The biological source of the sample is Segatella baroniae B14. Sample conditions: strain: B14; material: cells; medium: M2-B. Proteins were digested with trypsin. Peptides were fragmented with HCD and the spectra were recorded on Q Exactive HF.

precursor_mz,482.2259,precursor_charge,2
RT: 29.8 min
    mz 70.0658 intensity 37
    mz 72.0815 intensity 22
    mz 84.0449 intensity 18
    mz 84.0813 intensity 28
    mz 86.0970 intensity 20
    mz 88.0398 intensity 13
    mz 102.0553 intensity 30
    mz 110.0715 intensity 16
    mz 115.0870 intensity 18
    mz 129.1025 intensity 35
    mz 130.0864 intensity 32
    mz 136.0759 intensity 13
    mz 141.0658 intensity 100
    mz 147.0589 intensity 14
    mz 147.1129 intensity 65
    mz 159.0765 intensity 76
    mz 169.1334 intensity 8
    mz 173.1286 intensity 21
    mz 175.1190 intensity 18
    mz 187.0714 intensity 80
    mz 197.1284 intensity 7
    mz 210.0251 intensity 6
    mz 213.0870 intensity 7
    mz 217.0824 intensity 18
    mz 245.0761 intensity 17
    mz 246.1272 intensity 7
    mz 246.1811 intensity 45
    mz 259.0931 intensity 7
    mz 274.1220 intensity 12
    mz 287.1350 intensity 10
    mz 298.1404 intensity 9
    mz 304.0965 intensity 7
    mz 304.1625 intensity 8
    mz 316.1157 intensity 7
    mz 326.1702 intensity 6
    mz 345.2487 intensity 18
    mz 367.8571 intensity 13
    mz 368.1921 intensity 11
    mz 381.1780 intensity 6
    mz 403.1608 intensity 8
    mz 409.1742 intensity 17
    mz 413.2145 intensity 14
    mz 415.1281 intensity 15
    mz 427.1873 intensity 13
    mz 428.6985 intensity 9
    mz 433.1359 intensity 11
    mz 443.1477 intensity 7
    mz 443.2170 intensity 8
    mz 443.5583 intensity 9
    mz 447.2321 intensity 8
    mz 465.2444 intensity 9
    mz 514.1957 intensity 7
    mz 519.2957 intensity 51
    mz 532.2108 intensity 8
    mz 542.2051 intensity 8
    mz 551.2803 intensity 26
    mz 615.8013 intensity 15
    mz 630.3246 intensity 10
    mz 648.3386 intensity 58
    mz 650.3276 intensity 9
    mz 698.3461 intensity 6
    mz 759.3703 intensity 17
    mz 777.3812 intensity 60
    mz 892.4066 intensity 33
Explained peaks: imm. V = 72.08; imm. E-H2O = 84.04; imm. K-NH3 = 84.08; imm. D = 88.04; imm. E = 102.06; y1-H2O = 129.10; y1-NH3 = 130.09; y1 = 147.11; a2 = 159.08; b2 = 187.07; internal DE-CO = 217.08; internal DE = 245.08; internal C[+71.0371]V-CO = 246.13; y2 = 246.18; internal EE = 259.09; internal C[+71.0371]V = 274.12; internal EC[+71.0371] = 304.10; b3 = 316.12; y3 = 345.25; internal EEC[+71.0371]-H2O = 415.13; internal EEC[+71.0371] = 433.14; y4 = 519.30; internal EEC[+71.0371]V = 532.21; y5-H2O = 630.32; y5 = 648.34; y6-H2O = 759.37; y6 = 777.38; y7 = 892.41
Possible identities: {"ADEEC[+71.0371]VVK": "90%"}
Formula: C39H66N10O16S | Calculated mass: 962.4379 Da | Precursor mass error: -0.7 ppm | Bonds covered: 7 of 7 | Source protein: Peptidyl-prolyl cis-trans isomerase (PBR_0550, D8DZT5) | Position in protein: 198-205 | Taxon: Segatella baroniae | Measured neutral mass: 962.437 Da | Stretches of unproven order: none